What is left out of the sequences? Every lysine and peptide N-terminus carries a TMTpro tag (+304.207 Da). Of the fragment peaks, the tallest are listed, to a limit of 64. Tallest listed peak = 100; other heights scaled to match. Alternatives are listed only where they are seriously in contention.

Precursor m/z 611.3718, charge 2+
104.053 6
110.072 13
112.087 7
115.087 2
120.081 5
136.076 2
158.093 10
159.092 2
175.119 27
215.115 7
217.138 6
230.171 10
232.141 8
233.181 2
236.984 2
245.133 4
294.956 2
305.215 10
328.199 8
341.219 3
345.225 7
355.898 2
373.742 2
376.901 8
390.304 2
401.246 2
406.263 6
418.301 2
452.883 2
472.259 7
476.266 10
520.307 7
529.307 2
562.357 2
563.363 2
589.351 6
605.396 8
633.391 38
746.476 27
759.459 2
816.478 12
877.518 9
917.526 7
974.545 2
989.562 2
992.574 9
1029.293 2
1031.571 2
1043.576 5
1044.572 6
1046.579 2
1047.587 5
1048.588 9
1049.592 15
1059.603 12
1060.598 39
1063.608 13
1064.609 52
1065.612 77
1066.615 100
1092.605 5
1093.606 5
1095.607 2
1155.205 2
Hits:
1. TGGIIMLGR (almost certain, 99%)
Calculated monoisotopic mass: 1220.7236 Da
Precursor error: +4.5 ppm
Cleavages seen: 8 of 8
Protein match: Acetoacetyl-CoA synthetase (Aacs, Q9D2R0)
Identified fragments:
| m/z | ion |
|---|---|
| 104.053 | imm(M) |
| 112.087 | imm(R-NH3) |
| 158.093 | y1-NH3 |
| 175.119 | y1 |
| 215.115 | y2-NH3 |
| 232.141 | y2 |
| 305.215 | tag ion |
| 328.199 | y3-NH3 |
| 341.219 | int. GGII |
| 345.225 | y3 |
| 406.263 | b1 |
| 476.266 | y4 |
| 520.307 | b3 |
| 589.351 | y5 |
| 605.396 | a4 |
| 633.391 | b4 |
| 746.476 | b5 |
| 759.459 | y7 |
| 816.478 | y8 |
| 877.518 | b6 |

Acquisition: Species: Mus musculus. Digested with trypsin. Spectra were acquired by HCD fragmentation; the instrument was Q Exactive HF.